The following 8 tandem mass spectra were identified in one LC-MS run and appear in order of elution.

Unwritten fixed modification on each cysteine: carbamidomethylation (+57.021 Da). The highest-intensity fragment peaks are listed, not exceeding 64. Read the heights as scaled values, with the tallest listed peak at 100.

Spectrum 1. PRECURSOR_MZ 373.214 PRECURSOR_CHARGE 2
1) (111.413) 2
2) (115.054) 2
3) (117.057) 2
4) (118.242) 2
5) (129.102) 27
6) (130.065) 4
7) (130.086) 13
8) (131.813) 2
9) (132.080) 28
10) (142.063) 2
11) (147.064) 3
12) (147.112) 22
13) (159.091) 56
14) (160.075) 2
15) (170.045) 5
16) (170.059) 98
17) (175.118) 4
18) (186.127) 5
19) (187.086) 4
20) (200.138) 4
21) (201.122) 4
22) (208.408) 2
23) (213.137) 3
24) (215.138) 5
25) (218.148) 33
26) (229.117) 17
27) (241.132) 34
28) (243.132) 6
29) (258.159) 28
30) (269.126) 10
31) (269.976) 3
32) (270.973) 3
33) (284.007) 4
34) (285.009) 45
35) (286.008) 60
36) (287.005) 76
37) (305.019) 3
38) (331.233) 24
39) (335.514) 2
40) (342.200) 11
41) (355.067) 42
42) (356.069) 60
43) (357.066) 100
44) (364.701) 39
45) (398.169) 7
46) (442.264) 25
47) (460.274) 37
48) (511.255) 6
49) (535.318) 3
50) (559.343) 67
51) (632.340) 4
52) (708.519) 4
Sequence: WVELAK [0.99]
PTMs: none; Protein match: DNA-dependent protein kinase catalytic subunit (PRKDC, P78527); Order not shown by the fragments: none
Interpreted peaks: y1-H2O (129.10), y1-NH3 (130.09), y1 (147.11), W immonium (159.09), y2-H2O (200.14), y2-NH3 (201.12), y2 (218.15), a2 (258.16), y3 (331.23), int. VEL (342.20), p-NH3++ (364.70), y4-H2O (442.26), y4 (460.27), y5 (559.34)

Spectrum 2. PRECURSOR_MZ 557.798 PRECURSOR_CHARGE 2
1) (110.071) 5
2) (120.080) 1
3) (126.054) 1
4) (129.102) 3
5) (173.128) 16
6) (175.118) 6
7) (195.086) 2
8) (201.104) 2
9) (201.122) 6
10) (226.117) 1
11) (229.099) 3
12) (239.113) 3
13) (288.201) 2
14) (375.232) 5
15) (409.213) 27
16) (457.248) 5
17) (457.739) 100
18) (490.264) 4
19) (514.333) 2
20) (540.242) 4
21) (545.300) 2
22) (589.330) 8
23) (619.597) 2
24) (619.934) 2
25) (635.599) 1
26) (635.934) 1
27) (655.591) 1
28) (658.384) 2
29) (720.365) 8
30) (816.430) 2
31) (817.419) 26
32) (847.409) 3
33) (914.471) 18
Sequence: TVPPMVN[Deamidated]VTR [0.99]
PTMs: deamidation on N7; Protein match: MHC class I polypeptide-related sequence A (MICA, Q29983); Order not shown by the fragments: T1-V2, V8-T9
Interpreted peaks: a2 (173.13), y1 (175.12), int. PM-CO (201.10), b2 (201.12), int. PM (229.10), y3 (375.23), y7++ (409.21), y8++ (457.74), y4 (490.26), int. PPMVN[Deamidated] (540.24), y5 (589.33), y6 (720.37), y7 (817.42), y8 (914.47)

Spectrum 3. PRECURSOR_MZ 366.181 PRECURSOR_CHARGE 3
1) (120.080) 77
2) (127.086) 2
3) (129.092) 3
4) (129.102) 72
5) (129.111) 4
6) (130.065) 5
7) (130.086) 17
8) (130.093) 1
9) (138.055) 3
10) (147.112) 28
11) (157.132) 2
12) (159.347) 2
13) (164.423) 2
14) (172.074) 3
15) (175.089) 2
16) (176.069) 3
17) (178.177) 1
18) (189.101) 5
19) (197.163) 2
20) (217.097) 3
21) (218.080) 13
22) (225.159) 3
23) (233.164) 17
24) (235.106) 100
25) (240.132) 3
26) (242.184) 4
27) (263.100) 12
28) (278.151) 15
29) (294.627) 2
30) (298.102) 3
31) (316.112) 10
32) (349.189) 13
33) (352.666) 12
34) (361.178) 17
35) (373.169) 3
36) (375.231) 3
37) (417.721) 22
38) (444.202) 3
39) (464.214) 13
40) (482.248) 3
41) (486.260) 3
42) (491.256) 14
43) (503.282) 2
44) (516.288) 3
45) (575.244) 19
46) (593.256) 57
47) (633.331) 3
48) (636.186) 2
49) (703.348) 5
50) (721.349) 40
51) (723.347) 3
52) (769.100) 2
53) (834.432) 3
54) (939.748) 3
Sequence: N[Deamidated]FLKEDAMK [0.99]
PTMs: deamidation on N1; Protein match: MHC class I polypeptide-related sequence A (MICA, Q29983); Order not shown by the fragments: none
Interpreted peaks: F immonium (120.08), y1-H2O (129.10), y1-NH3 (130.09), y1 (147.11), a2 (235.11), int. LK (242.18), b2 (263.10), y2 (278.15), int. EDA-H2O (298.10), int. EDA (316.11), y3 (349.19), y6-NH3++ (352.67), y6++ (361.18), int. KED (373.17), y7++ (417.72), y4 (464.21), y8-H2O++ (482.25), y8++ (491.26), y5-H2O (575.24), y5 (593.26), y6-H2O (703.35), y6 (721.35), y7 (834.43)

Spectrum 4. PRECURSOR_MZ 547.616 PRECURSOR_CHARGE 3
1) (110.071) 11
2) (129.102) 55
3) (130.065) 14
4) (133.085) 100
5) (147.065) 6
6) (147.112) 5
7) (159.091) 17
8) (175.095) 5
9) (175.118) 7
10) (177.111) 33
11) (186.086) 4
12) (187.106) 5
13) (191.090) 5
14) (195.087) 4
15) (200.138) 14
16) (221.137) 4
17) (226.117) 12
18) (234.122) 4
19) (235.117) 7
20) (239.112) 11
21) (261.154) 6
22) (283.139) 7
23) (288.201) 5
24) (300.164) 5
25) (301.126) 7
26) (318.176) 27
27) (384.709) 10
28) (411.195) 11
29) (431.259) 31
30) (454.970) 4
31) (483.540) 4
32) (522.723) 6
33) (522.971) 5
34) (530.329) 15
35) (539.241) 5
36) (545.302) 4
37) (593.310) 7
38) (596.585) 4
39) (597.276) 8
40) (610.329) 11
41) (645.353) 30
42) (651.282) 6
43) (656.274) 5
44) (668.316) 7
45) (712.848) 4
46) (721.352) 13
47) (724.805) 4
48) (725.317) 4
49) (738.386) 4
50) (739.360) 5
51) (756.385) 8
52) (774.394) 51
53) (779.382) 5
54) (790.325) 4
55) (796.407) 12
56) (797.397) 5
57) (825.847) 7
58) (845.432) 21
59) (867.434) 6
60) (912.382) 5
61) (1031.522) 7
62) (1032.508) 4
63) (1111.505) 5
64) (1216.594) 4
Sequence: AKPQGQWAEDVLGNK [0.99]
PTMs: none; Protein match: MHC class I polypeptide-related sequence A (MICA, Q29983); Order not shown by the fragments: A1-K2, P3-Q4, G5-Q6
Interpreted peaks: y1-H2O (129.10), y1 (147.11), W immonium (159.09), int. QG (186.09), b2 (200.14), int. PQ (226.12), y2 (261.15), int. PQG (283.14), y3-H2O (300.16), y3 (318.18), int. PQGQ (411.20), y4 (431.26), y5 (530.33), b11-NH3++ (597.28), b6 (610.33), y6 (645.35), int. PQGQWA (668.32), y13-NH3++ (712.85), y13++ (721.35), b14-NH3++ (739.36), y7-H2O (756.39), y7 (774.39), b7-NH3 (779.38), b7 (796.41), y8 (845.43), b8 (867.43), y9 (1031.52), b10 (1111.51), y11 (1216.59)

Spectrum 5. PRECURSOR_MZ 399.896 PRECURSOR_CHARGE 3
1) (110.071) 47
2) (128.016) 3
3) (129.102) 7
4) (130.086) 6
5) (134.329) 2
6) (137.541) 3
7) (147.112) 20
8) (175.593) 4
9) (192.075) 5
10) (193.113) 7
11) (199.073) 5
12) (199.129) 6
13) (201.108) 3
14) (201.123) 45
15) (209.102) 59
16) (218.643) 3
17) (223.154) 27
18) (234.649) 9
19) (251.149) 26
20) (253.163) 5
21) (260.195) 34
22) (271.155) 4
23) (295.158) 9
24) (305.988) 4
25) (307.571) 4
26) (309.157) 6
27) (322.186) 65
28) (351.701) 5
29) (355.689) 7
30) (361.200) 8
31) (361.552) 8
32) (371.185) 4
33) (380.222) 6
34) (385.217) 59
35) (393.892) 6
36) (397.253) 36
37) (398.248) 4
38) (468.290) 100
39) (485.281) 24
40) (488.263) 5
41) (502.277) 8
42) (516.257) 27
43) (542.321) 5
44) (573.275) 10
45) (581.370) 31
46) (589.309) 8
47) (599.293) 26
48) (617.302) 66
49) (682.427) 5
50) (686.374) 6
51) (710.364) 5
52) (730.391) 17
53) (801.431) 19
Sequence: DLRMTLAHIK [0.99]
PTMs: none; Protein match: MHC class I polypeptide-related sequence A (MICA, Q29983); Order not shown by the fragments: none
Interpreted peaks: H immonium (110.07), y1-H2O (129.10), y1-NH3 (130.09), y1 (147.11), b3++ (193.11), y3++ (199.13), a2 (201.12), int. AH (209.10), int. HI-CO (223.15), y4++ (234.65), int. HI (251.15), y2 (260.20), b5++ (309.16), int. LAH (322.19), y9+++ (361.55), y3-NH3 (380.22), b3 (385.22), p-H2O+++ (393.89), y3 (397.25), y4 (468.29), y8++ (485.28), a4 (488.26), int. LRMT (502.28), b4 (516.26), y5 (581.37), a5 (589.31), b5-H2O (599.29), b5 (617.30), y6 (682.43), b6 (730.39), b7 (801.43)

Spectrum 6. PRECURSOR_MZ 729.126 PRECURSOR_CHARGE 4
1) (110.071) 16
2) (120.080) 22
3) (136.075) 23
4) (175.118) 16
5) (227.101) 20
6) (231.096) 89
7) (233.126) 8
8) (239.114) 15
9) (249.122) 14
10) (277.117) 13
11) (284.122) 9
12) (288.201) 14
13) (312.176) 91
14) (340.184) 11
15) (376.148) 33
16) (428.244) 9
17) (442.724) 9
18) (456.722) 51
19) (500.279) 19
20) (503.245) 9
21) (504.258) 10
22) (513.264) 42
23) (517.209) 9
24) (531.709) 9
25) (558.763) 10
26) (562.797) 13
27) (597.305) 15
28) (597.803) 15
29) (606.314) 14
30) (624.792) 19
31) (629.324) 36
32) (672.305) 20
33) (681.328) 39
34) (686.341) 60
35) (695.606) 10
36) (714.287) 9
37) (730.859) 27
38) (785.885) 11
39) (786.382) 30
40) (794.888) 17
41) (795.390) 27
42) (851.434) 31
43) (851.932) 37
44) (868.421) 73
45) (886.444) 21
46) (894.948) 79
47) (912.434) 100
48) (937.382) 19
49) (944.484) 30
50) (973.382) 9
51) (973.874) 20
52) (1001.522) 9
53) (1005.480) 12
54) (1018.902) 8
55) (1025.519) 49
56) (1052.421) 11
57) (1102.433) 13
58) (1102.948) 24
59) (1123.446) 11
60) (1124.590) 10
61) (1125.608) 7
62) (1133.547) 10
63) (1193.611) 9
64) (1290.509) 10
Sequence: [Acetyl]-KTSAAEGPELVSLQVLDQHPVGTSDHR [0.90]
PTMs: acetylation on the N-terminus; Protein match: MHC class I polypeptide-related sequence A (MICA, Q29983); Order not shown by the fragments: K1-L10, P20-V21, G22-D25
Interpreted peaks: H immonium (110.07), y1 (175.12), int. EGP (284.12), y2 (312.18), int. PEL (340.18), y9++ (503.25), y10-NH3++ (558.76), b12-H2O++ (597.80), y11++ (624.79), y6 (672.31), y12++ (681.33), y13++ (730.86), y14-H2O++ (785.89), y14-NH3++ (786.38), y14++ (794.89), y14++ 13C (795.39), y15++ (851.43), y15++ 13C (851.93), y8 (868.42), y16-NH3++ (886.44), y16++ (894.95), y17++ (944.48), y9 (1005.48), y10 (1133.55)

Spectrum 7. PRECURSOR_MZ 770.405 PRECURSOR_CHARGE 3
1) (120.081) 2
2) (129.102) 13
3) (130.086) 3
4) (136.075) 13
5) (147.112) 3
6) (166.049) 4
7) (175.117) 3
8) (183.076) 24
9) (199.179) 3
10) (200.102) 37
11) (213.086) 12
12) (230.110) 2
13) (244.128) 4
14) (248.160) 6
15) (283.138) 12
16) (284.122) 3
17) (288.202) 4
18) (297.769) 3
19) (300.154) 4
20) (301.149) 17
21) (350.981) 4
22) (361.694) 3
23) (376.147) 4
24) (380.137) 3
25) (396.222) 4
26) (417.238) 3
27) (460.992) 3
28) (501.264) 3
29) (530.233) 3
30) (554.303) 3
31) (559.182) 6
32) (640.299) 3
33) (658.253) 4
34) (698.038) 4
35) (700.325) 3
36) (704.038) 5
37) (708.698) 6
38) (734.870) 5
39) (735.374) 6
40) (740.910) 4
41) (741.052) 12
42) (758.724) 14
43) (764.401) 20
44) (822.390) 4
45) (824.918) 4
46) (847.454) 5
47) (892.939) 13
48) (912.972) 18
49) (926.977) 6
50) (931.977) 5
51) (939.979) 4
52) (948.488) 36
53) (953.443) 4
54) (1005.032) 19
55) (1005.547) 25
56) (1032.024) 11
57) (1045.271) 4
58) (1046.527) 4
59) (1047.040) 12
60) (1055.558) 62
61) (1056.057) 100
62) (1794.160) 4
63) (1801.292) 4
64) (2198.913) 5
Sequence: AQTLAMNVRNFLKEDAMKTK [0.90]
PTMs: none; Protein match: MHC class I polypeptide-related sequence A (MICA, Q29983); Order not shown by the fragments: A1-Q2, N7-K13, E14-K18
Interpreted peaks: F immonium (120.08), y1-H2O (129.10), y1-NH3 (130.09), y1 (147.11), b2-NH3 (183.08), b2 (200.10), y2 (248.16), b3-H2O (283.14), b3-NH3 (284.12), b3 (301.15), b4-H2O (396.22), y18+++ (704.04), p-H2O+++ (764.40), y7 (822.39), y14++ (847.45), y15++ (912.97), y16-NH3++ (939.98), y16++ (948.49), y17++ (1005.03), y18-NH3++ (1047.04), y18++ (1055.56), y18++ 13C (1056.06)

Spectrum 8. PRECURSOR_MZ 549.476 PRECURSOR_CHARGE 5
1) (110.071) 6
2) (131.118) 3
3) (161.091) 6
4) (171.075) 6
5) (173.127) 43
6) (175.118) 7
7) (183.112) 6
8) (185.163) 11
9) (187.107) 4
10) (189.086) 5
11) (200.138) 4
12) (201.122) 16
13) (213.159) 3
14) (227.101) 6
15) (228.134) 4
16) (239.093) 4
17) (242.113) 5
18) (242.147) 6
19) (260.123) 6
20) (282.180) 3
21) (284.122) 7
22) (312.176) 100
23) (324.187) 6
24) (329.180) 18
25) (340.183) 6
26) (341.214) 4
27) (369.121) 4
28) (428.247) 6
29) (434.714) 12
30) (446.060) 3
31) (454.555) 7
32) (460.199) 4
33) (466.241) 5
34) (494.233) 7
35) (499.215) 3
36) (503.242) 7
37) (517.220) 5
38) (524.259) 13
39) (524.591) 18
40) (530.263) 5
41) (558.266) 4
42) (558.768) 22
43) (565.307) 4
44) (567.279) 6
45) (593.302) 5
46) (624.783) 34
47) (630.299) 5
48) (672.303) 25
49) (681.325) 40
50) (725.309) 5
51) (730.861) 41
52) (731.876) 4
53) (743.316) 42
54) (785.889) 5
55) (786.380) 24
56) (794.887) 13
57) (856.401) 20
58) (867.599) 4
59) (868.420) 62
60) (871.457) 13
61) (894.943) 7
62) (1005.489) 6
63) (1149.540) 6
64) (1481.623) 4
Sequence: TSAAEGPELVSLQVLDQHPVGTSDHR [0.99]
PTMs: none; Protein match: MHC class I polypeptide-related sequence A (MICA, Q29983); Order not shown by the fragments: T1-S2, A4-E5, P7-E8, S11-L12, P19-V20, G21-D24
Interpreted peaks: H immonium (110.07), a2 (161.09), b2-H2O (171.08), int. SL-CO (173.13), y1 (175.12), int. SL-H2O (183.11), int. LV-CO (185.16), int. VS (187.11), b2 (189.09), int. QV-CO (200.14), int. SL (201.12), int. LV (213.16), int. PE (227.10), int. QV (228.13), b3-H2O (242.11), int. LQ (242.15), b3 (260.12), int. EGP (284.12), y2 (312.18), int. SLQ (329.18), int. PEL (340.18), int. LQV (341.21), int. VSLQ (428.25), y8++ (434.71), y12+++ (454.56), b5 (460.20), y9-H2O++ (494.23), b6-H2O (499.22), y9++ (503.24), b6 (517.22), y14+++ (530.26), y10-H2O++ (558.27), y10-NH3++ (558.77), y10++ (567.28), y11++ (624.78), y6 (672.30), y12++ (681.33), b8-H2O (725.31), y13++ (730.86), b8 (743.32), y14-H2O++ (785.89), y14-NH3++ (786.38), y14++ (794.89), b9 (856.40), y8 (868.42), y16++ (894.94), y9 (1005.49)

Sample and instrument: Derived from Homo sapiens. Proteins were subjected to digestion with trypsin. For these spectra the fragmentation method was HCD.